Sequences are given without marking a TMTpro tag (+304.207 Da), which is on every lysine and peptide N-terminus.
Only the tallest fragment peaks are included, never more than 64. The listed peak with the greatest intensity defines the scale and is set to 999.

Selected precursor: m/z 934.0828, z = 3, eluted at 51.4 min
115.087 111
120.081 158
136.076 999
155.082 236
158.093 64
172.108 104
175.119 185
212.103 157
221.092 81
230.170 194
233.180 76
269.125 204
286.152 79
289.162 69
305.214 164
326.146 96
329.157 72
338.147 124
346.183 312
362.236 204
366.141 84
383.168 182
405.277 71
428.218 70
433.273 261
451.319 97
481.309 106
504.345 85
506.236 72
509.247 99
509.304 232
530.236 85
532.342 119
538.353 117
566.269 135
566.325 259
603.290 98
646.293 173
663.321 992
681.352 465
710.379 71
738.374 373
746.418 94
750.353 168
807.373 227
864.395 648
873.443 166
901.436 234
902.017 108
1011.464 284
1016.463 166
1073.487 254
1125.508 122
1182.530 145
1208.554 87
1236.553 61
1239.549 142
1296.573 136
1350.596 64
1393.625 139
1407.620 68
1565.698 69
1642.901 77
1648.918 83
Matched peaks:
immonium Y	136.076
y7	663.321
y10	864.395
b4	681.352
b5	738.374
y4	346.183
y11	1011.464
b3	566.325
b8	1073.487
internal GP	155.082
b6	901.436
b2	509.304
y9	807.373
internal GGGP	269.125
b1	362.236
y1	175.119
internal PGGGN	383.168
y7-NH3	646.293
y8	750.353
a6	873.443
b7	1016.463
intact tag	305.214
immonium F	120.081
internal GGP	212.103
y13	1182.530
y14	1239.549
y16	1393.625
y15	1296.573
y6	566.269
y12	1125.508
a2	481.309
y5	509.247
a9	1208.554
internal PGGGNF	530.236
internal GY	221.092
y11++	506.236
y4-NH3	329.157
a5	710.379
y3	289.162
b12	1407.620
b11	1350.596
y1-NH3	158.093
b9	1236.553
Best candidate: GFGDGYN[Deamidated]GYGGGPGGGNFGGSPGYGGGR, 99%
Modifications: deamidation on N7
Chemical formula: C116[13C]7H167N33[15N]2O41
Theoretical neutral mass: 2799.2234 Da
Matched intensity: 81%
Bond coverage: 25 of 27
Protein: Heterogeneous nuclear ribonucleoproteins A2/B1 (HNRNPA2B1, P22626)
Location: 239-266
Protein's organism: Homo sapiens
Neutral mass: 2799.227 Da
Order not shown by the fragments: none

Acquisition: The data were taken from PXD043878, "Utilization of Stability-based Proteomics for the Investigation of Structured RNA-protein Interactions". Organism(s): Homo sapiens. Experimental condition: strain: LNCaP; material: nuclear lysate. Protein cleavage by trypsin. Fragmentation: HCD; instrument: Orbitrap Exploris 480.